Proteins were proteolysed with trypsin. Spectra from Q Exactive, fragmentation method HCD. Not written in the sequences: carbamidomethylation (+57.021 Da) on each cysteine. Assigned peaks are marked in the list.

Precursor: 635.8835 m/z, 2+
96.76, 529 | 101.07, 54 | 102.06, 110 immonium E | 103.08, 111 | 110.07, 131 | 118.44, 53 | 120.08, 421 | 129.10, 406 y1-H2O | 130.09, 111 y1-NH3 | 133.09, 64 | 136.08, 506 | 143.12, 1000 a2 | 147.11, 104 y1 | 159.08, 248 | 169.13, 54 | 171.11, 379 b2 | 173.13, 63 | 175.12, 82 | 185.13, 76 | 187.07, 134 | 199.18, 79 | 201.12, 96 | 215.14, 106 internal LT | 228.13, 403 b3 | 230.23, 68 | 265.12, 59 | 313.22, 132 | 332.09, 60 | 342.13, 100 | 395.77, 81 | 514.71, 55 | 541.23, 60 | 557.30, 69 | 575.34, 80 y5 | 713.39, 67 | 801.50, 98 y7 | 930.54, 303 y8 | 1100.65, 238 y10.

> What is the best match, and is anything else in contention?
AVGIELLTDIVK, 0.99

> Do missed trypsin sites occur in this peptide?
None were missed.

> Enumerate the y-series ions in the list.
y1, y5, y7, y8 and y10.

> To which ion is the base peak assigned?
m/z 143.12 represents a2, namely the first 2 residues (AV), charge 1+, minus CO.